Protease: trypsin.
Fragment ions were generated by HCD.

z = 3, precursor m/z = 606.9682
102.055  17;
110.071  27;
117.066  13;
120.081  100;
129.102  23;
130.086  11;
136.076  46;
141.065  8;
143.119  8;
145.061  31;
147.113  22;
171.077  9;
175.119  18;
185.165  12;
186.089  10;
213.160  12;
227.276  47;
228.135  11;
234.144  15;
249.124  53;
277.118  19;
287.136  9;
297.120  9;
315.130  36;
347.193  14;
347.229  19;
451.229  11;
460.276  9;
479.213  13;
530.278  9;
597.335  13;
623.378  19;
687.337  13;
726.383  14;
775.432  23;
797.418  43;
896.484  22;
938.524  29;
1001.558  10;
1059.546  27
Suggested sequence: SGSTLGGAEYVAEHLAEK
Estimated confidence: high
Modified residues: none
Theoretical neutral mass: 1817.8796 Da
Precursor error: +1.8 ppm
Share of listed intensity explained: 49%
Bond coverage: 10 of 17
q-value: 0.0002
Observed mass: 1817.883 Da
Interpreted peaks: 147.11 [y1]; 347.19 [y3]; 460.28 [y4]; 597.34 [y5]; 726.38 [y6]; 797.42 [y7]; 896.48 [y8]; 1059.55 [y9]; 530.28 [y9++]; 687.34 [y13++]; 145.06 [b2]; 129.10 [y1-H2O]; 130.09 [y1-NH3]; 315.13 [b4-H2O]; 117.07 [a2]; 186.09 [internal GGA]; 228.14 [internal LGG]; 451.23 [internal AEHL]; 102.06 [Imm-E]; 110.07 [Imm-H]; 136.08 [Imm-Y]